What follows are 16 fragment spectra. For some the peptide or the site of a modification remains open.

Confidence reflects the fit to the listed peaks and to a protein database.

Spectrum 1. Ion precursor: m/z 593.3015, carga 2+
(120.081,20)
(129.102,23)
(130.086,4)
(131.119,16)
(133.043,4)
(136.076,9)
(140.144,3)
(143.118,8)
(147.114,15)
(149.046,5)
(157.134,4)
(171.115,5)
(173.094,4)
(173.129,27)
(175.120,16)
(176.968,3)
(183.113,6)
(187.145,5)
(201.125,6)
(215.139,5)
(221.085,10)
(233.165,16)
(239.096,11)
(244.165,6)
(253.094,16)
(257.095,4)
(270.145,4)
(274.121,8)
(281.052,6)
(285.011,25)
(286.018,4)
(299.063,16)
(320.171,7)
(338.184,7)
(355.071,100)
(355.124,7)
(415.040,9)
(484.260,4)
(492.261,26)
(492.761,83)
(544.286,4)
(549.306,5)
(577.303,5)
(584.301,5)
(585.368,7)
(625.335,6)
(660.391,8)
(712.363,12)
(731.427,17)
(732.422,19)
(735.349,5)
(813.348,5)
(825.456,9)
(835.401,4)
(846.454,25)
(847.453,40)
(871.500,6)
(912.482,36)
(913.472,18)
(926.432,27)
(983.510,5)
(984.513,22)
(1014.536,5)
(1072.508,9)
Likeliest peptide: LC(cam)SLSSSLYR
Certainty: high
Peak assignments: 133.043 (imm C(cam)) | 136.076 (imm Y) | 175.120 (y1+) | 274.121 (b2+) | 320.171 (y2-H2O+) | 338.184 (y2+) | 584.301 (parent-H2O++) | 625.335 (y5+) | 712.363 (y6+) | 825.456 (y7+) | 912.482 (y8+) | 1072.508 (y9+)

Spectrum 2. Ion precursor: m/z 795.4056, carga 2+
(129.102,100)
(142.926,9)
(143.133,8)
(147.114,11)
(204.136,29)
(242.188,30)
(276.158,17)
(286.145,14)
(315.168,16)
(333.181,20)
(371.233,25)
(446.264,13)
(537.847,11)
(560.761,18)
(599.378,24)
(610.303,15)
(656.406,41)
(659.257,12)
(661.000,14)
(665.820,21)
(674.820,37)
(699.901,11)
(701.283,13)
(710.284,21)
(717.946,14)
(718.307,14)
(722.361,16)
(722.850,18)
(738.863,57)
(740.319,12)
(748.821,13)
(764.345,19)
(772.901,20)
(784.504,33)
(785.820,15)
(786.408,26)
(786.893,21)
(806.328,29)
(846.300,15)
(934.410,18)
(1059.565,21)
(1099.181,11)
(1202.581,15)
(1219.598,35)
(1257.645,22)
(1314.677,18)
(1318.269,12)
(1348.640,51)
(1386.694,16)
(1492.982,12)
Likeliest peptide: IKEKGNPEDFVEGK
Certainty: high
Peak assignments: 129.102 (y1-H2O+) | 147.114 (y1+) | 204.136 (y2+) | 242.188 (b2+) | 315.168 (y3-H2O+) | 333.181 (y3+) | 371.233 (b3+) | 610.303 (y11++) | 665.820 (y12-H2O++) | 674.820 (y12++) | 722.361 (b13++) | 738.863 (y13++) | 786.408 (parent-H2O++) | 786.893 (parent-NH3++) | 1202.581 (y11-NH3+) | 1219.598 (y11+) | 1257.645 (b11+) | 1348.640 (y12+) | 1386.694 (b12+)

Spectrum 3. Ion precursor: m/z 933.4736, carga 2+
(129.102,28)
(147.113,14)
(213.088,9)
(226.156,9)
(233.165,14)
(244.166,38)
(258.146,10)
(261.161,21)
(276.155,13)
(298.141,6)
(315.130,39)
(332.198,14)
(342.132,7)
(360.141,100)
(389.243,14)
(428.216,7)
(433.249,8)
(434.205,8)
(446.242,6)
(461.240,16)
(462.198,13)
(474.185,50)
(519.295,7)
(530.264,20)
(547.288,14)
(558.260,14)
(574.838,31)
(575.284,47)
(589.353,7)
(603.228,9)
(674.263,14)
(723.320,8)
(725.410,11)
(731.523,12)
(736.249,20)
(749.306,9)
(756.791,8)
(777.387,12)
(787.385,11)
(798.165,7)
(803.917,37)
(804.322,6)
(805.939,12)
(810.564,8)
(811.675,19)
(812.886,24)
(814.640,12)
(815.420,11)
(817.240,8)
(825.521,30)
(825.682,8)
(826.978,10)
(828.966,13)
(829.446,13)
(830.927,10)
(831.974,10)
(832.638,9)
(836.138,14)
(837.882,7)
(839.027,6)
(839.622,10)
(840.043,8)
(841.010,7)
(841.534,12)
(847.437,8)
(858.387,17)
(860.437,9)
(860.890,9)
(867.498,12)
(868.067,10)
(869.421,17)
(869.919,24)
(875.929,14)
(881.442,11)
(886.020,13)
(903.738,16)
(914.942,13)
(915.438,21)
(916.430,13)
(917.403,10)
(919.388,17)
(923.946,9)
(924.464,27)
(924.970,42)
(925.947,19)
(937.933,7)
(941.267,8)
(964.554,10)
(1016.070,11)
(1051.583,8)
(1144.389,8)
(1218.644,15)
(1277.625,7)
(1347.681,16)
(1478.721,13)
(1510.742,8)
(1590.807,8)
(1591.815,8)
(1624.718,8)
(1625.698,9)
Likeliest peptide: KLNYEENKEESLLEK
Certainty: very high
Peak assignments: 129.102 (y1-H2O+) | 147.113 (y1+) | 258.146 (y2-H2O+) | 276.155 (y2+) | 389.243 (y3+) | 519.295 (b4+) | 589.353 (y5+) | 777.387 (b6+) | 787.385 (b13-NH3++) | 812.886 (y13++) | 829.446 (y7-H2O+) | 847.437 (y7+) | 860.437 (b14++) | 869.421 (y14++) | 869.919 (y14++ 13C) | 924.464 (parent-H2O++) | 924.970 (parent-NH3++) | 1218.644 (y10+) | 1277.625 (b10+) | 1347.681 (y11+) | 1510.742 (y12+) | 1590.807 (b13+) | 1591.815 (b13+ 13C)

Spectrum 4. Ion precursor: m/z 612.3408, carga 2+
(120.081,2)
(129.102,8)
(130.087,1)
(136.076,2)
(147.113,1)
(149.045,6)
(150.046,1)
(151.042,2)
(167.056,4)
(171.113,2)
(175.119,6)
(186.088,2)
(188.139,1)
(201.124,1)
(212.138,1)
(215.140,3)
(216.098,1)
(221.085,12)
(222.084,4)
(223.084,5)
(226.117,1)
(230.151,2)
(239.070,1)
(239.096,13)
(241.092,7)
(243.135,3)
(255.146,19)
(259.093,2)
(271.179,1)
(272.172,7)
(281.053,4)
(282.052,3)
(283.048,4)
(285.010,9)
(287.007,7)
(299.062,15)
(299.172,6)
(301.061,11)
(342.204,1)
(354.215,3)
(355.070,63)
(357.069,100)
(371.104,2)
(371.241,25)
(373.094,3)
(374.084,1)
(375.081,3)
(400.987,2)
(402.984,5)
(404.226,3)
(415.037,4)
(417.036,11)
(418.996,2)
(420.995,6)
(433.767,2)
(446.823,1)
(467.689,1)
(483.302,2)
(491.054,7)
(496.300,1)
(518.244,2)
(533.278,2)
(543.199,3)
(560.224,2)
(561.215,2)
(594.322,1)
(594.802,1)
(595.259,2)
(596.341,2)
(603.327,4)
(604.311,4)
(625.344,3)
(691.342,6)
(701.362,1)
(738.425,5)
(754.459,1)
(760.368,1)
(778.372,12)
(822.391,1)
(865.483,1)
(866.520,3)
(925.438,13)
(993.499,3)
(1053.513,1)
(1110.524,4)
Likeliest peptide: EEVKLEAHIR
Certainty: high
Peak assignments: 175.119 (y1+) | 259.093 (b2+) | 271.179 (y2-NH3+) | 433.767 (y7++) | 483.302 (y8++) | 496.300 (y4+) | 625.344 (y5+) | 738.425 (y6+) | 866.520 (y7+)

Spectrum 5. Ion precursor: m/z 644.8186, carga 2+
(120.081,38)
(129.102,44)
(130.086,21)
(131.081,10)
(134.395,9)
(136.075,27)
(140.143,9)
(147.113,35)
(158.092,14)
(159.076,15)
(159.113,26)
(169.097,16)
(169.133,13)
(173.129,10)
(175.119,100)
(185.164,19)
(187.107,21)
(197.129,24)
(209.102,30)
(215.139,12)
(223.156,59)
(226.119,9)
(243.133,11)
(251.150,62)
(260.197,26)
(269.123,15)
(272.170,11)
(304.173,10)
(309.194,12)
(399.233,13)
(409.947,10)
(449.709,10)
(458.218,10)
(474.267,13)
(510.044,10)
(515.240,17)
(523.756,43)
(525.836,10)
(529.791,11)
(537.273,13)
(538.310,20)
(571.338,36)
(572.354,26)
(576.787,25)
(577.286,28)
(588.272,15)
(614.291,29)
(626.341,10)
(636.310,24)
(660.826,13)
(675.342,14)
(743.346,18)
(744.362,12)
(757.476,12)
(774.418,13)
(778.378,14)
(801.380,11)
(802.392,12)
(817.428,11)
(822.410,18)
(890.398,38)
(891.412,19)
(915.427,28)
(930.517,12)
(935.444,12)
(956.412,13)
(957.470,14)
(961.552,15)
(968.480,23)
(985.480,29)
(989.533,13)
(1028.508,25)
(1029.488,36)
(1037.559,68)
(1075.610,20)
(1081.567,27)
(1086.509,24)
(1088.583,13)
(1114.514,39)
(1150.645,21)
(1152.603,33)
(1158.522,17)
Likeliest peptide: IERFEFYER
Certainty: very high
Peak assignments: 120.081 (imm F) | 136.075 (imm Y) | 158.092 (y1-NH3+) | 175.119 (y1+) | 215.139 (a2+) | 243.133 (b2+) | 399.233 (b3+) | 515.240 (y7-NH3++) | 523.756 (y7++) | 588.272 (y8++) | 614.291 (y4+) | 636.310 (parent-NH3++) | 675.342 (b5+) | 822.410 (b6+) | 890.398 (y6+) | 985.480 (b7+) | 1029.488 (y7-NH3+) | 1114.514 (b8+) | 1158.522 (y8-NH3+)

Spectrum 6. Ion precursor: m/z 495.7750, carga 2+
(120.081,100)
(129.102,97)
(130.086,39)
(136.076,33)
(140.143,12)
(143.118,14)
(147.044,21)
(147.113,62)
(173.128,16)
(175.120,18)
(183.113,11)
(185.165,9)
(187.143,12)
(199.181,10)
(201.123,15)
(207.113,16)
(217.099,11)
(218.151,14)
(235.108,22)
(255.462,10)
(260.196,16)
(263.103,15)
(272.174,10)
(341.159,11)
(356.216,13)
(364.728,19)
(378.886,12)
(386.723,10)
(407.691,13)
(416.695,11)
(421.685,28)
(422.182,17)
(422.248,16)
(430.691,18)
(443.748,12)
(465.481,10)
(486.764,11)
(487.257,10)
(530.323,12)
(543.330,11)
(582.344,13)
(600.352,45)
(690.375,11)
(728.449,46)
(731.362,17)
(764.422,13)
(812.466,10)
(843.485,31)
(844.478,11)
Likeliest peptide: FDKGPWLK
Certainty: very high
Peak assignments: 120.081 (imm F) | 129.102 (y1-H2O+) | 130.086 (y1-NH3+) | 147.113 (y1+) | 235.108 (a2+) | 260.196 (y2+) | 263.103 (b2+) | 341.159 (internal GPW) | 356.216 (y6-NH3++) | 364.728 (y6++) | 422.248 (y7++) | 486.764 (parent-H2O++) | 487.257 (parent-NH3++) | 543.330 (y4+) | 600.352 (y5+) | 728.449 (y6+) | 731.362 (b6+) | 843.485 (y7+)

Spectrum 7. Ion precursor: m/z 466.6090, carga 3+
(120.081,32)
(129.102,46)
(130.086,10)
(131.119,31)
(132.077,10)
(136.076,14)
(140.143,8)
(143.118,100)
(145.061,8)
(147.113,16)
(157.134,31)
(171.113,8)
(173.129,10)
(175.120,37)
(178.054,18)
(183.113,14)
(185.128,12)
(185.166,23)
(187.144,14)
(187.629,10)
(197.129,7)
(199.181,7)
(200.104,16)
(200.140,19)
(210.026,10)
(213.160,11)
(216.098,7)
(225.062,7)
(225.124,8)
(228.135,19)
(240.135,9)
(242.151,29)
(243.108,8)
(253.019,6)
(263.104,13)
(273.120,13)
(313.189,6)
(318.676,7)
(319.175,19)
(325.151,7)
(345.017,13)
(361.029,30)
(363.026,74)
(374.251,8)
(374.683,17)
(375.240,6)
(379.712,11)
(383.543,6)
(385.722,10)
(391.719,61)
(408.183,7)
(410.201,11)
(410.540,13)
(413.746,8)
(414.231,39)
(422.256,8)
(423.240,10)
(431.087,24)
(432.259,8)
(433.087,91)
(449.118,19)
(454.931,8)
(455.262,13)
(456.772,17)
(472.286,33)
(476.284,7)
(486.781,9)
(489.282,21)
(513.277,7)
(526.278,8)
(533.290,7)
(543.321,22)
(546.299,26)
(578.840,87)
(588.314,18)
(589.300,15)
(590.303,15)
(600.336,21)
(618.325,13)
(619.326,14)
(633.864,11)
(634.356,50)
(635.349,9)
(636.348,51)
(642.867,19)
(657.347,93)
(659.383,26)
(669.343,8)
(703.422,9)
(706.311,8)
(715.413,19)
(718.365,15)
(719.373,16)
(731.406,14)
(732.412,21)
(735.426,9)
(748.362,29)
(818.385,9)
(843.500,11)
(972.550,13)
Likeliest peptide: LQALEKDKPSLR
Certainty: very high
Peak assignments: 175.120 (y1+) | 225.124 (b2-NH3+) | 228.135 (y4-NH3++) | 242.151 (b2+) | 313.189 (b3+) | 375.240 (y3+) | 413.746 (y7-NH3++) | 422.256 (y7++) | 455.262 (y4-NH3+) | 472.286 (y4+) | 486.781 (y8++) | 543.321 (y9++) | 578.840 (y10++) | 633.864 (y11-H2O++) | 634.356 (y11-NH3++) | 642.867 (y11++) | 715.413 (y6+) | 843.500 (y7+) | 972.550 (y8+)

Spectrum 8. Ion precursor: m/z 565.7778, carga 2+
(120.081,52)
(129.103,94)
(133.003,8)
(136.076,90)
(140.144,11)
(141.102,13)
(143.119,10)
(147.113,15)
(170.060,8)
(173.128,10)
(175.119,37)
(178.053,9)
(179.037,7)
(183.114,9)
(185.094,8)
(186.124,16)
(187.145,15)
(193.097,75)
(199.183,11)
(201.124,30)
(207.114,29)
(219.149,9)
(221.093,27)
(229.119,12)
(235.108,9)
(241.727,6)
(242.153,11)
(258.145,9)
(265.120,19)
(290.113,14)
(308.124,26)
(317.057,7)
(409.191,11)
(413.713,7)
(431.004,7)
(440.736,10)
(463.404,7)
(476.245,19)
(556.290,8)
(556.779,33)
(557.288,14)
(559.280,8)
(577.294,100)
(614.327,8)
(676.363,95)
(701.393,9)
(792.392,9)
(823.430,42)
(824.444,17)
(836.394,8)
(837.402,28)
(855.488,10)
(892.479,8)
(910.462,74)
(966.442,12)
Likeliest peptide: GYSFVTTAER
Certainty: very high
Peak assignments: 120.081 (imm F) | 136.076 (imm Y) | 173.128 (internal VT-CO) | 175.119 (y1+) | 183.114 (internal VT-H2O) | 193.097 (a2+) | 201.124 (internal VT) | 207.114 (internal SF-CO) | 221.093 (b2+) | 235.108 (internal SF) | 290.113 (b3-H2O+) | 308.124 (b3+) | 476.245 (y4+) | 559.280 (y5-H2O+) | 577.294 (y5+) | 676.363 (y6+) | 823.430 (y7+) | 910.462 (y8+)

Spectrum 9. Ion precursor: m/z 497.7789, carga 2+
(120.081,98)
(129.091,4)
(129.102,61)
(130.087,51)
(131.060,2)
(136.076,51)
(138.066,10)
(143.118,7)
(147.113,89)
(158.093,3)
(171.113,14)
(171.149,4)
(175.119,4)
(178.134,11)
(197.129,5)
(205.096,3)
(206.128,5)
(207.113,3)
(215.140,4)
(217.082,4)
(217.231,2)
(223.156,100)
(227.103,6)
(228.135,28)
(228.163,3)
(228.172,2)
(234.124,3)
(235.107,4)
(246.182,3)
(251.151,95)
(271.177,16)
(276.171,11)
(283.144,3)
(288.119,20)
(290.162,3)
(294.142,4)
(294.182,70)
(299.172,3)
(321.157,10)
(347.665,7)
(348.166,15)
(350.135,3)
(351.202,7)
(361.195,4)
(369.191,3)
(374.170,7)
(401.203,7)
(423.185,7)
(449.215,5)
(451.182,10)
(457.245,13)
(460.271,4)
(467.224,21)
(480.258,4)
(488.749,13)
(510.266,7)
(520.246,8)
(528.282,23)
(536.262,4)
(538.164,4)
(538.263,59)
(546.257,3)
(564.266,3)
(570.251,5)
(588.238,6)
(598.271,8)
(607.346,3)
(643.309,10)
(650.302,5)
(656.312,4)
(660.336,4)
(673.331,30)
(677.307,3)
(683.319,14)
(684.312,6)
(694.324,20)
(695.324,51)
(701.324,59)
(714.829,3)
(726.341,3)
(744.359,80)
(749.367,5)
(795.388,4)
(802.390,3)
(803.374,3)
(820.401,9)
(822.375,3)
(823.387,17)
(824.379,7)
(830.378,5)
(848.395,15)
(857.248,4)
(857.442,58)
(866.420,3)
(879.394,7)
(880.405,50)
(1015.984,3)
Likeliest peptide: HIHFDVVK
Certainty: very high
Peak assignments: 120.081 (imm F) | 129.102 (y1-H2O+) | 130.087 (y1-NH3+) | 147.113 (y1+) | 223.156 (a2+) | 228.172 (y2-H2O+) | 246.182 (y2+) | 251.151 (b2+) | 460.271 (y4+) | 607.346 (y5+) | 650.302 (b5+) | 749.367 (b6+)

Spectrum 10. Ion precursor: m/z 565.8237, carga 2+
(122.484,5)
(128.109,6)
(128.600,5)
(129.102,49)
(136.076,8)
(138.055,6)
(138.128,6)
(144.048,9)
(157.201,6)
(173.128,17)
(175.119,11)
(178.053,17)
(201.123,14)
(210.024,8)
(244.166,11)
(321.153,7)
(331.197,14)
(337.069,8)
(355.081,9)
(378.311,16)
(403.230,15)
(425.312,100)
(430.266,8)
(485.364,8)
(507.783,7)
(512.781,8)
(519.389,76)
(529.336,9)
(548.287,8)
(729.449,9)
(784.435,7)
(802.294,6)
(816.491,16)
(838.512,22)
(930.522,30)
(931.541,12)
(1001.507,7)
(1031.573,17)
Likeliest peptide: VTNSSIVVSPK
Certainty: very high
Peak assignments: 129.102 (y1-H2O+) | 173.128 (a2+) | 201.123 (b2+) | 244.166 (y2+) | 331.197 (y3+) | 430.266 (y4+) | 507.783 (y10-NH3++) | 529.336 (y5+) | 729.449 (y7+) | 816.491 (y8+) | 930.522 (y9+) | 1031.573 (y10+)

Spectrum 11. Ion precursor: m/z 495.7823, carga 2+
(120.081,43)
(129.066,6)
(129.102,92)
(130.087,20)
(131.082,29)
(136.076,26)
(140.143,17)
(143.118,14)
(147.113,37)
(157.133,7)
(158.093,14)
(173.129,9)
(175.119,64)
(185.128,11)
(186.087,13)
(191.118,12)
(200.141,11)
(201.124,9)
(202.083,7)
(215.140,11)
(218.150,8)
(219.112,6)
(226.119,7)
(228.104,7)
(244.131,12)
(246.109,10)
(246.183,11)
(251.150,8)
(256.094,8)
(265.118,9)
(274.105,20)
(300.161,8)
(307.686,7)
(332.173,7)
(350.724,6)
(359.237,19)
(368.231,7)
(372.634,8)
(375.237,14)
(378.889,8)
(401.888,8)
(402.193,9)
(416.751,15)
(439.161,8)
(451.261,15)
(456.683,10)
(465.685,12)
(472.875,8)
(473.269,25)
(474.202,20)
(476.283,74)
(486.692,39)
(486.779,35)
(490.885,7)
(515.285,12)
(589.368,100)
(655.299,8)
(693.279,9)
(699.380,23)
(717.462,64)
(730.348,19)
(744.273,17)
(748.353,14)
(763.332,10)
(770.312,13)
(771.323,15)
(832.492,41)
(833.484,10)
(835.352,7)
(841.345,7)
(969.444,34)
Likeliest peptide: EGSKLTLSR
Certainty: very high
Peak assignments: 158.093 (y1-NH3+) | 175.119 (y1+) | 246.109 (a3+) | 256.094 (b3-H2O+) | 274.105 (b3+) | 350.724 (y6-NH3++) | 359.237 (y6++) | 375.237 (y3+) | 402.193 (b4+) | 476.283 (y4+) | 486.779 (parent-H2O++) | 515.285 (b5+) | 589.368 (y5+) | 717.462 (y6+)

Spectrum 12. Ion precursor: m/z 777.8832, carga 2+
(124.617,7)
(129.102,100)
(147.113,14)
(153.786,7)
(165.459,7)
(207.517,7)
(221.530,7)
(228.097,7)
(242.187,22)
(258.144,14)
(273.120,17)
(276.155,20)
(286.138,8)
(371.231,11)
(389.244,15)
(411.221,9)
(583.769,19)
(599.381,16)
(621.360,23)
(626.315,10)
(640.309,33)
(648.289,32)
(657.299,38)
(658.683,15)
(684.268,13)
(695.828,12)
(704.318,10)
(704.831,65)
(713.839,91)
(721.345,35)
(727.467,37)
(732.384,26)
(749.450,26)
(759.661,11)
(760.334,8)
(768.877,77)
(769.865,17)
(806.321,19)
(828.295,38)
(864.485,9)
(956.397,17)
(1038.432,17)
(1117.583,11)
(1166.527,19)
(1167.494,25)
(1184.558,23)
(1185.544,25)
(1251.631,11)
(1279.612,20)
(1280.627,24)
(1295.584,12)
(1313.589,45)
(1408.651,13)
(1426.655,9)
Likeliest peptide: KLYQMNDLC(cam)IEK
Certainty: high
Peak assignments: 129.102 (y1-H2O+) | 147.113 (y1+) | 242.187 (b2+) | 258.144 (y2-H2O+) | 276.155 (y2+) | 371.231 (y3-H2O+) | 389.244 (y3+) | 583.769 (b9++) | 640.309 (b10++) | 648.289 (y10-H2O++) | 657.299 (y10++) | 695.828 (b11-H2O++) | 704.831 (b11++) | 713.839 (y11++) | 768.877 (parent-H2O++) | 1166.527 (b9+) | 1279.612 (b10+) | 1295.584 (y10-H2O+) | 1313.589 (y10+) | 1408.651 (b11+) | 1426.655 (y11+)

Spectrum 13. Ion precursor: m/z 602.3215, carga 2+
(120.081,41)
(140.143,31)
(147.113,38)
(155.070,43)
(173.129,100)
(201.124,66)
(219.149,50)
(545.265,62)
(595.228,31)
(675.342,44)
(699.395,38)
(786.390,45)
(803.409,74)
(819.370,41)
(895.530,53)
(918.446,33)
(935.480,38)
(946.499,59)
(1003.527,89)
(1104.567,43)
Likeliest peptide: VTSIQDWVQK
Certainty: high
Peak assignments: 147.113 (y1+) | 173.129 (a2+) | 201.124 (b2+) | 675.342 (y5+) | 786.390 (y6-NH3+) | 803.409 (y6+) | 1003.527 (y8+) | 1104.567 (y9+)

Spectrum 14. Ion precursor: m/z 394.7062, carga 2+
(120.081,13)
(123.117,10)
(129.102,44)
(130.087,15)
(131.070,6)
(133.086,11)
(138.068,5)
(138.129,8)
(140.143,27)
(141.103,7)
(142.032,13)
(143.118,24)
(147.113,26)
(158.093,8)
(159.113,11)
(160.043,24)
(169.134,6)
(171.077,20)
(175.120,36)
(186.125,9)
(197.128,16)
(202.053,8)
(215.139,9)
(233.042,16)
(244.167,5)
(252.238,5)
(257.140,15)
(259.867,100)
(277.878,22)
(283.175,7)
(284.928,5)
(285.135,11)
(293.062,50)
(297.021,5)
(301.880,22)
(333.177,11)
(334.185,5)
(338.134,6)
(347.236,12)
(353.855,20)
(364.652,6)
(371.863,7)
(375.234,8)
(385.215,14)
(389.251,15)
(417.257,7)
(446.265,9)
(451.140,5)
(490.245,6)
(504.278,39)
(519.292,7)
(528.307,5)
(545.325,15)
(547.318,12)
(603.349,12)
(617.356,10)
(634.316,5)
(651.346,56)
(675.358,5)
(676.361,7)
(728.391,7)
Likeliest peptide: HFAAASGK
Certainty: very low
Peak assignments: 120.081 (imm F) | 129.102 (y1-H2O+) | 130.087 (y1-NH3+) | 147.113 (y1+) | 186.125 (y2-H2O+) | 257.140 (a2+) | 285.135 (b2+) | 504.278 (y6+) | 634.316 (y7-NH3+) | 651.346 (y7+)

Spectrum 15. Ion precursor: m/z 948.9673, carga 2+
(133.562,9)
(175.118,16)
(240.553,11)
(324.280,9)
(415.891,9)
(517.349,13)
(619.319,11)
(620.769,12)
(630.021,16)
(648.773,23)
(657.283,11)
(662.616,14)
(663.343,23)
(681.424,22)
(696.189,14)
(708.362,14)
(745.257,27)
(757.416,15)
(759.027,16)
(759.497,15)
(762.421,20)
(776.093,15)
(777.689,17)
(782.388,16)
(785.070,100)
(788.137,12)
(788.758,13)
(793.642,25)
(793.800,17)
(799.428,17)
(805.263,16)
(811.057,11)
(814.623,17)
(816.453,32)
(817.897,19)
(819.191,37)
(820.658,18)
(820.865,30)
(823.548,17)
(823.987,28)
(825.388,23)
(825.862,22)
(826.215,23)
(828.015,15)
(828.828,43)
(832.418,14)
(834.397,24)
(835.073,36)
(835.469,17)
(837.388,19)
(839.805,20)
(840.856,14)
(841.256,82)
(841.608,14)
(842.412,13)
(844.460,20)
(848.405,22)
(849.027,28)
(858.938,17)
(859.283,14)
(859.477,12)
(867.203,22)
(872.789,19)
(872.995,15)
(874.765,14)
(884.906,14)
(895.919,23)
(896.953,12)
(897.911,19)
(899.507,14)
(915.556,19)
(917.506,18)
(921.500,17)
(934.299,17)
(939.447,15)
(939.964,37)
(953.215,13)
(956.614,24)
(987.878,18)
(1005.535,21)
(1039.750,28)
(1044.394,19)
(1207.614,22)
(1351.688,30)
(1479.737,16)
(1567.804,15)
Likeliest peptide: SAATSGAGSTTSGVVSGSLGSR
Certainty: moderate
Peak assignments: 175.118 (y1+) | 663.343 (y7+) | 762.421 (y8+) | 834.397 (y19++) | 844.460 (y9-NH3+) | 896.953 (y21-NH3++) | 939.964 (parent-H2O++) | 1005.535 (y11+) | 1207.614 (y13+) | 1351.688 (y15+) | 1479.737 (y17+)

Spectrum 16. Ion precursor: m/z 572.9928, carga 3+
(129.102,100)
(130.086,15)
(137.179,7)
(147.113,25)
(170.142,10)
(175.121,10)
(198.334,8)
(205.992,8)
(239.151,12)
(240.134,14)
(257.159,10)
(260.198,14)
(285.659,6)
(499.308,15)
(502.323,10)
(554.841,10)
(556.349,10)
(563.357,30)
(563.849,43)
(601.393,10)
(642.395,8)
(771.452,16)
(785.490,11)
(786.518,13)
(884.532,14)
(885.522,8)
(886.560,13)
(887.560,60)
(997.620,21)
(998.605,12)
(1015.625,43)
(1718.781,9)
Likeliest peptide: unidentified

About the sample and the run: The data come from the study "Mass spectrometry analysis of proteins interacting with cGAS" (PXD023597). The sample was taken from Homo sapiens. Recorded for this sample: strain: HEK293A; material: cell lysate immunoprecipitate; extract: S-protein agarose pull-down, SDS-PAGE gel slices, trypsin digest. Proteins were digested with trypsin. Acquisition details: instrument LTQ Orbitrap Elite, fragmentation HCD.